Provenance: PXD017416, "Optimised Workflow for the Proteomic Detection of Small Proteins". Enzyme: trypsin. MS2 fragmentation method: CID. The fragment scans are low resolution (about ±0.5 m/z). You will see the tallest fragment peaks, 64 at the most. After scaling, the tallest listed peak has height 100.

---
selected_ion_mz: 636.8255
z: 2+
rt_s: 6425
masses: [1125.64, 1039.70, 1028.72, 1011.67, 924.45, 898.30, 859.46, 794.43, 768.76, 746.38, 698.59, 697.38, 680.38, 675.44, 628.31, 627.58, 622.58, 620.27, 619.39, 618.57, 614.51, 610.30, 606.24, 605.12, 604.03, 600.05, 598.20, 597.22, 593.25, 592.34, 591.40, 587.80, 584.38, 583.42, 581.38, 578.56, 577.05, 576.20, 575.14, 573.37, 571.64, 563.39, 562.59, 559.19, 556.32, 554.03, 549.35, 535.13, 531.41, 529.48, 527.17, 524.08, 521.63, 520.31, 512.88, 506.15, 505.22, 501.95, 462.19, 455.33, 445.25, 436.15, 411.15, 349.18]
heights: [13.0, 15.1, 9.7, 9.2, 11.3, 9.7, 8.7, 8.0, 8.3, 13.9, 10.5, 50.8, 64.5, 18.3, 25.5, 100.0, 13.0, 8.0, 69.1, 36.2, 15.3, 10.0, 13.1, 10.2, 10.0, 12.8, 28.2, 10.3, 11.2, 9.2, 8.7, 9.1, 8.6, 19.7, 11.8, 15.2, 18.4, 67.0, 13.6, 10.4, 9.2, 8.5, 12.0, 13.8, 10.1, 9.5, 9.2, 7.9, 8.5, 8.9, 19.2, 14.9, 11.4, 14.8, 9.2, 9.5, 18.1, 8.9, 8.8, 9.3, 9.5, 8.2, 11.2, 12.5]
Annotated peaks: 349.18: y3 | 462.19: y4 | 527.17: b5 | 559.19: y5-NH3 | 576.20: y5 | 577.05: y5 13C | 581.38: b6-NH3 | 598.20: b6 | 627.58: precursor-H2O 2+ | 675.44: y6 | 680.38: b7-NH3 | 697.38: b7 | 746.38: y7 | 794.43: b8-NH3 | 859.46: y8 | 924.45: b9 | 1011.67: b10 | 1125.64: b11
Proposed peptide: AIDNLAVNLSNE [99%]
Modified residues: none; Elemental formula: C53H89N15O21; Error: +0.6 ppm; Share of listed intensity explained: 44%; Cleavages seen: 8 of 11; Residues the ladder does not order: A1-N4